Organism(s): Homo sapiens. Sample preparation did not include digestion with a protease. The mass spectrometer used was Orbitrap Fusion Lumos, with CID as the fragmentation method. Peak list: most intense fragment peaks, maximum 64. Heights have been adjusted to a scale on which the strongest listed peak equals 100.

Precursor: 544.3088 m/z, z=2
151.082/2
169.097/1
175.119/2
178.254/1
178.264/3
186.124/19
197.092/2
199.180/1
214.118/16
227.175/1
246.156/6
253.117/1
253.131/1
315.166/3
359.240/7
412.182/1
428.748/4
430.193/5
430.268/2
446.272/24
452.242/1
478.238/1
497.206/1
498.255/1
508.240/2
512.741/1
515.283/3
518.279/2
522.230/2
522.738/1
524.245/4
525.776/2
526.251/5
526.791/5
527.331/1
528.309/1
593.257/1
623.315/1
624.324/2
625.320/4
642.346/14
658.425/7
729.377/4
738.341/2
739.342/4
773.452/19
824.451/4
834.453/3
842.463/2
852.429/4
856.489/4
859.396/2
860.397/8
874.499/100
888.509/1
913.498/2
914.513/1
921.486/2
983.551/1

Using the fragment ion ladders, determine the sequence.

With a charge of 2+, the precursor at m/z 544.3088 amounts to 1086.603 Da as a neutral molecule.

y series read C-terminus first; origin at water plus a proton (19.018):
y1 175.119: +156.101 = R
y2 246.156: +71.037 = A
y3 359.240: +113.084 = L/I
y4 446.272: +87.032 = S
y6 658.425: +212.153 = a gap that fits L/I + V (order open)
y7 773.452: +115.027 = D
y8 874.499: +101.047 = T
Subtract the last y ion from the whole peptide (MH+): 213.11 = a gap that fits G + R, or N + V (order open)

The b ions, taken from the N-terminus, build up from a proton (1.007):
b2 214.118: +213.111 = a gap that fits G + R, or N + V (order open)
b3 315.166: +101.048 = T
b4 430.193: +115.027 = D
b6 642.346: +212.153 = a gap that fits L/I + V (order open)
b7 729.377: +87.031 = S
b8 842.463: +113.086 = L/I
b9 913.498: +71.035 = A
The gap from the last b ion to the whole peptide (MH+, less water) is 156.10, which corresponds to R

Reading, N- to C-terminus: {213.111}TD{212.153}SLAR (unresolved stretches are given as masses). L = Leu or Ile.

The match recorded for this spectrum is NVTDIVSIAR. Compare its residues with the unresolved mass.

213.111 Da is NV, whose residues add up to 213.111.
212.153 Da is IV, whose residues add up to 212.152.
The whole peptide comes to 1086.603 Da, against 1086.603 measured.

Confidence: high
Fragment annotation:
y1: 175.119
a2: 186.124
b2-NH3: 197.092
b2: 214.118
y2: 246.156
b3: 315.166
y3: 359.240
b4-H2O: 412.182
y8-H2O 2+: 428.748
b4: 430.193
y4: 446.272
b5-NH3: 526.251
y5-H2O: 527.331
y5-NH3: 528.309
b6-NH3: 625.320
b6: 642.346
y6: 658.425
b7: 729.377
y7: 773.452
b8-H2O: 824.451
b8: 842.463
y8-H2O: 856.489
y8: 874.499
b9: 913.498